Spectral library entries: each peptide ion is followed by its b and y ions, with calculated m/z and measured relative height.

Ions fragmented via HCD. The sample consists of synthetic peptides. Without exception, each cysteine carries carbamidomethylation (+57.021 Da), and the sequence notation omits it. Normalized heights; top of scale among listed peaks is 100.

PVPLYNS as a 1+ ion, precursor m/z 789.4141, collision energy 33
197.13	56	b2
220.09	21	y2
294.18	24	b3
383.16	38	y3
407.27	15	b4
593.29	100	y5
692.36	6	y6

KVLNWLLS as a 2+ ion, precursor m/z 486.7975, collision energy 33
106.05	38	y1
219.13	34	y2
321.19	7	b5 2+
341.25	10	b3
455.30	8	b4
641.38	100	b5
754.46	77	b6
867.55	11	b7

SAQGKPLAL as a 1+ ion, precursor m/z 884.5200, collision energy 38
132.10	4	y1
159.08	100	b2
203.14	18	y2
287.14	64	b3
316.22	14	y3
344.16	78	b4
413.28	62	y4
472.25	10	b5
541.37	18	y5
569.30	34	b6
753.43	6	b8

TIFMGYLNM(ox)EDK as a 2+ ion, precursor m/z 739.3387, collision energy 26
147.11	2	y1
215.14	63	b2
262.14	4	y2
362.21	47	b3
391.18	2	y3
538.22	5	y4
550.27	2	b5
558.74	9	y9 2+
632.27	29	y10 2+
652.26	21	y5
713.33	2	b6
765.34	25	y6
928.41	16	y7
985.43	100	y8
1116.47	48	y9
1263.54	84	y10

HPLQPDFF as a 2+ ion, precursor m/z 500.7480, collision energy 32
166.09	100	y1
235.12	64	b2
238.63	4	b4 2+
313.15	37	y2
348.20	19	b3
476.26	99	b4
525.23	10	y4
688.34	49	b6
835.41	26	b7

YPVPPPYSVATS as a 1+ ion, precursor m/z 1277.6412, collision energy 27
261.12	1	b2
457.24	3	b4
554.30	2	b5
724.35	2	y7
814.41	2	b7
821.40	10	y8
901.45	2	b8
918.46	100	y9
1000.51	5	b9
1017.53	4	y10
1071.55	3	b10
1172.60	2	b11